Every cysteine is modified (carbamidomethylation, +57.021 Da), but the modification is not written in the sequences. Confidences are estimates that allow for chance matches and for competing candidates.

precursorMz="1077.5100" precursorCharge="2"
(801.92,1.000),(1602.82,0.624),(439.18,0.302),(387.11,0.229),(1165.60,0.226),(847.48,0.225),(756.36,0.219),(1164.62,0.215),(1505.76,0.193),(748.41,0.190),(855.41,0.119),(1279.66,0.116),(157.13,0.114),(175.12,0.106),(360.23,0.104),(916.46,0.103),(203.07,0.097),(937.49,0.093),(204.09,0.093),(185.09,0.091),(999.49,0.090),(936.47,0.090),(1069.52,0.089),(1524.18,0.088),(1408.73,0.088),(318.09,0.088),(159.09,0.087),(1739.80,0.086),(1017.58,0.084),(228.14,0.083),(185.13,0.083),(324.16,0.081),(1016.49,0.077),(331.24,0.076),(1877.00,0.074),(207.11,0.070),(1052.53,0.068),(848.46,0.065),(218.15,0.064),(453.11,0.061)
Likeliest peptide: SDDSFPPEDFGIVSGMLNVK [99%]
Modified residues: none
Calculated mass: 2152.9987 Da
Precursor error: +3.1 ppm
Share of listed intensity explained: 58%
Bonds covered: 10 of 19
Protein match: Translocon-associated protein subunit beta (SSR2, P43308)
Location: 60-79
Taxon: Homo sapiens
Peak identities:
y15++	801.92
y15	1602.82
int PPED	439.18
b4-H2O	387.11
y8	847.48
y14	1505.76
y7	748.41
y12	1279.66
y3	360.23
b2	203.07
y13	1408.73
b3	318.09
y10	1017.58
int LN	228.14
int PPE	324.16

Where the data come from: Species sampled: Homo sapiens. Recorded for this sample: material: colon mucosa biopsy (sigmoid); clinical group: ulcerative colitis (non-inflamed tissue); method: nanoLC C18, Q Exactive Plus, positive DDA, label-free. Peptides were fragmented with HCD.